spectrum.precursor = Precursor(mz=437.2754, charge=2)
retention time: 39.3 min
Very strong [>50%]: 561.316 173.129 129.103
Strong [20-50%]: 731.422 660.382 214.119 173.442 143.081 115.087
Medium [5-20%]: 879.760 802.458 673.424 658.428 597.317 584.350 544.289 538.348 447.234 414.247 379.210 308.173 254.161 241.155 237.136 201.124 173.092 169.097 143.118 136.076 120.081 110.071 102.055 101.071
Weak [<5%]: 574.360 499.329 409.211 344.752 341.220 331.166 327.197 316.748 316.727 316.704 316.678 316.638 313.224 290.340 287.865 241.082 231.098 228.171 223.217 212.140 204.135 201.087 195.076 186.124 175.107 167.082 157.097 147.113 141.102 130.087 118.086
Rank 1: TVVKAISGV
Posterior probability: 90%
Calculated mass: 872.5331 Da; Intensity explained: 13%; Cleavages seen: 5 of 8; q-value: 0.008; Neutral mass: 872.536 Da; Order not fixed by the main ion series: T1-V2, K4-A5, I6-S7
Ions assigned:
m/z 173.13: a(2)
m/z 201.12: b(2)
m/z 673.42: y(7)
m/z 341.22: b(7)-18^2
m/z 175.11: y(2)
m/z 499.33: b(5)
m/z 574.36: y(6)
m/z 118.09: y(1)
m/z 157.10: y(2)-18

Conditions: The sample was prepared from Homo sapiens. Take into account that no protease digestion was applied to these peptides. Acquisition was done on Orbitrap Fusion.